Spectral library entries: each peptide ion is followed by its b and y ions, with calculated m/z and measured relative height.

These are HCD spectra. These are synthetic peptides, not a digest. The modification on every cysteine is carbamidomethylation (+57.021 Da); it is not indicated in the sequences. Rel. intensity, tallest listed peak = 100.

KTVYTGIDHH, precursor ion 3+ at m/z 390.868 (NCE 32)
147.071/3 <y2²⁺>
156.077/100 <y1>
204.585/2 <y3²⁺>
230.150/5 <b2>
261.127/6 <y4²⁺>
289.638/3 <y5²⁺>
293.136/30 <y2>
329.218/25 <b3>
408.163/43 <y3>
492.282/17 <b4>
521.247/10 <y4>
578.268/36 <y5>
650.351/9 <b6>
679.316/14 <y6>
842.379/9 <y7>

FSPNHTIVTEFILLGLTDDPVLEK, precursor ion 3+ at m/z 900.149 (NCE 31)
147.113/17 <y1>
276.155/6 <y2>
389.239/21 <y3>
563.780/46 <b10²⁺>
585.361/96 <y5>
637.314/48 <b11²⁺>
684.310/8 <b6>
693.856/13 <b12²⁺>
700.388/20 <y6>
750.398/4 <b13²⁺>
797.394/7 <b7>
815.415/31 <y7>
896.462/27 <b8>
916.462/47 <y8>
1029.546/28 <y9>
1086.568/100 <y10>
1126.553/42 <b10>
1199.652/24 <y11>
1273.621/48 <b11>
1312.736/14 <y12>
1386.705/28 <b12>
1499.789/6 <b13>

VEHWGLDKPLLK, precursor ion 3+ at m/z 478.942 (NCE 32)
147.113/54 <y1>
229.118/24 <b2>
235.670/21 <y4²⁺>
260.197/34 <y2>
299.718/8 <y5²⁺>
357.231/4 <y6²⁺>
366.177/51 <b3>
373.281/11 <y3>
413.773/2 <y7²⁺>
442.284/10 <y8²⁺>
470.334/100 <y4>
483.246/1 <b8²⁺>
531.772/6 <b9²⁺>
535.324/26 <y9²⁺>
552.257/12 <b4>
588.314/11 <b10²⁺>
598.429/26 <y5>
603.853/77 <y10²⁺>
609.278/52 <b5>
644.856/5 <b11²⁺>
668.375/31 <y11²⁺>
713.456/24 <y6>
722.362/17 <b6>
826.540/6 <y7>
837.389/27 <b7>
883.561/45 <y8>
965.484/7 <b8>
1069.641/35 <y9>

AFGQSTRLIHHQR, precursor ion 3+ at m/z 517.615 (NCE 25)
219.113/10 <b2>
220.622/1 <y3²⁺>
276.134/1 <b3>
289.151/4 <y4²⁺>
440.236/4 <y3>
530.810/3 <y8²⁺>
556.304/3 <b10²⁺>
574.326/12 <y9²⁺>
577.295/6 <y4>
638.355/6 <y10²⁺>
666.866/100 <y11²⁺>
740.400/11 <y12²⁺>
861.458/2 <b8>
974.542/2 <b9>

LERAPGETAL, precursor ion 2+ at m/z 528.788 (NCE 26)
132.102/39 <y1>
203.139/54 <y2>
243.134/6 <b2>
304.187/11 <y3>
312.677/1 <b6²⁺>
377.198/15 <b7²⁺>
399.235/6 <b3>
427.722/100 <b8²⁺>
463.241/74 <b9²⁺>
470.272/19 <b4>
567.325/2 <b5>
587.304/9 <y6>
624.346/7 <b6>
658.341/1 <y7>
753.389/38 <b7>
814.442/6 <y8>
854.437/46 <b8>
925.474/38 <b9>
943.484/3 <y9>

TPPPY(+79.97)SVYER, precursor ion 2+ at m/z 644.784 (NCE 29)
175.119/4 <y1>
199.108/18 <b2>
296.160/4 <b3>
497.208/14 <y7²⁺>
545.734/100 <y8²⁺>
594.260/37 <y9²⁺>
896.355/7 <y6>
993.408/28 <y7>
1090.460/62 <y8>

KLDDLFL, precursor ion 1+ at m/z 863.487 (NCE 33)
242.186/16 <b2>
279.170/22 <y2>
357.213/78 <b3>
472.240/97 <b4>
585.324/100 <b5>
732.393/66 <b6>

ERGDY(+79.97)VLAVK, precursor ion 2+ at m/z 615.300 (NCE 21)
147.113/82 <y1>
246.181/76 <y2>
286.151/46 <b2>
317.218/37 <y3>
430.302/10 <y4>
458.199/12 <b4>
492.713/46 <b8²⁺>
542.247/24 <b9²⁺>
550.779/100 <y9²⁺>
913.382/14 <b7>
944.449/67 <y8>
984.419/76 <b8>
1083.487/74 <b9>

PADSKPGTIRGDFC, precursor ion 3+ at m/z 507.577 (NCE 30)
169.097/21 <b2>
179.048/67 <y1>
250.129/2 <b5²⁺>
284.124/19 <b3>
298.656/4 <b6²⁺>
326.117/12 <y2>
327.166/2 <b7²⁺>
371.156/12 <b4>
499.251/18 <b5>
511.740/34 <y9²⁺>
575.787/9 <y10²⁺>
598.307/41 <b12²⁺>
619.303/29 <y11²⁺>
654.266/7 <y5>
671.841/38 <b13²⁺>
676.817/54 <y12²⁺>
712.335/100 <y13²⁺>
767.350/7 <y6>
868.398/7 <y7>
925.420/16 <y8>
1022.472/86 <y9>

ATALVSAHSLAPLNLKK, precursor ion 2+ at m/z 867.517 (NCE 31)
147.113/17 <y1>
173.092/4 <b2>
244.129/21 <b3>
275.208/33 <y2>
357.213/58 <b4>
456.282/17 <b5>
502.335/8 <y4>
560.846/8 <y10²⁺>
639.880/21 <y12²⁺>
689.414/29 <y13²⁺>
712.472/100 <y6>
745.956/17 <y14²⁺>
751.410/42 <b8>
783.509/42 <y7>
838.442/21 <b9>
896.593/25 <y8>
951.526/29 <b10>
983.625/58 <y9>
1022.563/96 <b11>
1120.684/71 <y10>
1191.721/29 <y11>
1278.753/83 <y12>
1346.743/25 <b14>
1377.821/29 <y13>
1459.827/8 <b15>